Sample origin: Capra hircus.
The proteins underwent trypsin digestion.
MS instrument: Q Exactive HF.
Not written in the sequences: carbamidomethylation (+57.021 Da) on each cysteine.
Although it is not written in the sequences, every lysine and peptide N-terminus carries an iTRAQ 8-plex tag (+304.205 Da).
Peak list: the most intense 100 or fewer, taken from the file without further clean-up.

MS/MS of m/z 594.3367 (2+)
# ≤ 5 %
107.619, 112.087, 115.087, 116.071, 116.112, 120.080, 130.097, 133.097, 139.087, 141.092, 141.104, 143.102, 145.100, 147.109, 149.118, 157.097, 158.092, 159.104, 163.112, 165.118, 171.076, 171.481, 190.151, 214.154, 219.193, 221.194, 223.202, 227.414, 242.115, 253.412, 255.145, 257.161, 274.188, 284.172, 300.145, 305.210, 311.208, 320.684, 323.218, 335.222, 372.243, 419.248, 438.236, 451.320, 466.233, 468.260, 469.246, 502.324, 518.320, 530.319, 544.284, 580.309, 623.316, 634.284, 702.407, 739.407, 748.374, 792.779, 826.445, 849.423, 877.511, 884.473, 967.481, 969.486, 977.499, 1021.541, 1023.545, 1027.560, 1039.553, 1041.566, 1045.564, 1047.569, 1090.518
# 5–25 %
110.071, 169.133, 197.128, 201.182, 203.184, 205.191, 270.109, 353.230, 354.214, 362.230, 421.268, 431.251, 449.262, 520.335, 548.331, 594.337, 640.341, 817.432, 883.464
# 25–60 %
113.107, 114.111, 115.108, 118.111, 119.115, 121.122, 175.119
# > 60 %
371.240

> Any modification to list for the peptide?
Nope.

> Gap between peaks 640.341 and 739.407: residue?
A difference of 99.066 is observed; it matches valine (V), residue mass 99.068.

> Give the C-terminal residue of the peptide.
That is arginine (R).

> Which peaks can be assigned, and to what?
R-17 immonium 112.087; reporter ion 113.107; reporter ion 114.111; reporter ion 115.108; reporter ion 116.112; reporter ion 118.111; reporter ion 119.115; reporter ion 121.122; y1-17 158.092; VP-28 internal 169.133; y1 175.119; VP internal 197.128; y2-17 257.161; PGD internal 270.109; y2 274.188; tag ion 305.210; y3-18 353.230; y3-17 354.214; b1 362.230; y3 371.240; y3+i 372.243; a2 421.268; b2-18 431.251; b2 449.262; y4-18 468.260; y4-17 469.246; a3 520.335; b3-18 530.319; b3 548.331; p^2 594.337; y6-17 623.316; y6 640.341; b5 702.407; y7 739.407; b6 817.432; y8 826.445

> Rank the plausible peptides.
GSVPGDPVR, probability 99%

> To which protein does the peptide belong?
UBC core domain-containing protein (A0A8C2RTW5), residues 90 to 98; it is shared, with other genes numbering 1.